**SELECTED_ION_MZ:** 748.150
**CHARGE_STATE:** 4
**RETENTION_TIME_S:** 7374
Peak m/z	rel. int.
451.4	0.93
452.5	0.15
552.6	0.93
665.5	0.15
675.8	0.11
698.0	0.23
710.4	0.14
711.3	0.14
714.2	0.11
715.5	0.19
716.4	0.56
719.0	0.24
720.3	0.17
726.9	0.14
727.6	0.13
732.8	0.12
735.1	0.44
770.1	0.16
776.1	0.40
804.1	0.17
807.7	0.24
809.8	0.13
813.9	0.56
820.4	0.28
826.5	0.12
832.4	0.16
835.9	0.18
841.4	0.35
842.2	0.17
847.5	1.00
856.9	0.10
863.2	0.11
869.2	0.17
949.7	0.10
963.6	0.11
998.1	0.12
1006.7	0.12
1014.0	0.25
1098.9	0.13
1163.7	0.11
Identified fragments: 451.4 y1, 452.5 y1 13C, 552.6 y2, 665.5 y3, 719.0 b11++, 720.3 y14+++, 826.5 y17+++, 832.4 b8, 856.9 b13++, 869.2 y18+++, 1006.7 b16++, 1098.9 b18++
First choice: [+42.0106]-AANSQGNFDGK[+304.2071]FEALDLAELTK[+304.2071]
Reliability: strong
Mods: acetylation on the N-terminus, a TMTpro tag on K11 and a TMTpro tag on K22; Calculated monoisotopic mass: 2988.5690 Da; Backbone bonds with an ion: 10 of 21; Species: Mus musculus; Order not shown by the fragments: A1-S4, G6-F8, D9-K11, F12-E13, A14-D16, L17-A18

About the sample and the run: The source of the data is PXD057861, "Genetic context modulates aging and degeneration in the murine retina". Derived from Mus musculus. The sample: material: retina; mixed conditions: nine mouse strains at 4, 12 and 18 months, both sexes, plus pooled carrier channel. Protein digestion was performed with trypsin. Data were collected with CID fragmentation on Orbitrap Eclipse. Fragments were measured at unit resolution, so match them within 0.5 m/z.